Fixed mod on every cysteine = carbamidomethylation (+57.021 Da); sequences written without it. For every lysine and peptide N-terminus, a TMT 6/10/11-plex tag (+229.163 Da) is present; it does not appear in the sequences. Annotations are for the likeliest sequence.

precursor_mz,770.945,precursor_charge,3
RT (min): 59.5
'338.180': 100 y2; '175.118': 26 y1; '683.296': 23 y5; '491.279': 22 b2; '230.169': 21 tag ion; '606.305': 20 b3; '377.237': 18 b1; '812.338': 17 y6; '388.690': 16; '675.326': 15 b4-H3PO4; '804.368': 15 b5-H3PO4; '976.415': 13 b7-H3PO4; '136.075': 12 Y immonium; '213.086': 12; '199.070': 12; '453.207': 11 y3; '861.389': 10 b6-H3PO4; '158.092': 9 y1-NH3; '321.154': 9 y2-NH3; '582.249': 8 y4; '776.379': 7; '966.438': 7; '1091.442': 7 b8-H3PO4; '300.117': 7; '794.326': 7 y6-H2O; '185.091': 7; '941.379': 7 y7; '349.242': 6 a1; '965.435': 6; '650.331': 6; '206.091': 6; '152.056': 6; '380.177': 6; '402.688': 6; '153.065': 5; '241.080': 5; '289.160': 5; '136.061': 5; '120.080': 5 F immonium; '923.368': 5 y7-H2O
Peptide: FNDS[Phospho]EGDDT[Phospho]EETEDYR - 0.99
Modified residues: phosphorylation on S4 and phosphorylation on T9
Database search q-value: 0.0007
Source protein: Bcl-2-associated transcription factor 1 (BCLAF1, Q9NYF8)
Protein positions: 394-409
Taxon: Homo sapiens
Measured neutral mass: 2309.813 Da

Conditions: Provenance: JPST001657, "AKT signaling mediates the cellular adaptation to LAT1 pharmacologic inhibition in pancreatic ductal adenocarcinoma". The sample was obtained from Homo sapiens. Proteolytic enzyme: trypsin. Tandem mass spectra were obtained on Q Exactive.